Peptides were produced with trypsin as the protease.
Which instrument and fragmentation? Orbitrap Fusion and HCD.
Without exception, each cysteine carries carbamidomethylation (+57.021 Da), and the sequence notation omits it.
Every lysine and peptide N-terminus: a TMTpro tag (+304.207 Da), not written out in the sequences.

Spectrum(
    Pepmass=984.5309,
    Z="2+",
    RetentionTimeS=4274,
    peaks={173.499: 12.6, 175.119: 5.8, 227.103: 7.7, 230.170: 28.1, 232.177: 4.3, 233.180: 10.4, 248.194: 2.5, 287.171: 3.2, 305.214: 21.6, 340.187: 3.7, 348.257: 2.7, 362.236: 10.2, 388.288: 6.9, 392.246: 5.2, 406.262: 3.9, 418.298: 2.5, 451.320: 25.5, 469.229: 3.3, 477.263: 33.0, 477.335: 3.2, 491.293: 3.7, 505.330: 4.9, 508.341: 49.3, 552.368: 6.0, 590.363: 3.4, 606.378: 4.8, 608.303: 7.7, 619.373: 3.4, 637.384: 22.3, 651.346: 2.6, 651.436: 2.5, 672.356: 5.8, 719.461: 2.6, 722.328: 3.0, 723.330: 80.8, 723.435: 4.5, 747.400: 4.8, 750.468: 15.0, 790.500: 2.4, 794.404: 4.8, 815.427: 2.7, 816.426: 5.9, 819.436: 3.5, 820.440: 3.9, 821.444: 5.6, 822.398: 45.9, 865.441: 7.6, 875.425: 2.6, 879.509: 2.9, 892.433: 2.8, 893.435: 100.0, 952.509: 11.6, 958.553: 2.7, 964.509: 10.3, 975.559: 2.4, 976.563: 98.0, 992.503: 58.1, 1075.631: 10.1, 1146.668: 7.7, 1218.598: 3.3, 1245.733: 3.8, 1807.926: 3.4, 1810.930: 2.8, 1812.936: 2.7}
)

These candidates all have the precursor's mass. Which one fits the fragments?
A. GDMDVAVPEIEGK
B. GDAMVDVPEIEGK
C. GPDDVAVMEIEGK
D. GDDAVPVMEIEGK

A. The matched b and y ions number 17 for A, 12 for B, 7 for C and 8 for D.

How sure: 0.99
Peak identities: 451.320 y_1, 508.341 y_2, 637.384 y_3, 750.468 y_4, 879.509 y_5, 976.563 y_6, 1075.631 y_7, 1146.668 y_8, 1245.733 y_9, 362.236 b_1, 477.263 b_2, 608.303 b_3, 723.330 b_4, 822.398 b_5, 893.435 b_6, 992.503 b_7, 1218.598 b_9, 619.373 y_3-H2O, 958.553 y_6-H2O, 875.425 b_6-H2O, 794.404 a_5, 865.441 a_6, 964.509 a_7, 227.103 internal PE, 340.187 internal PEI, 469.229 internal PEIE, 305.214 intact tag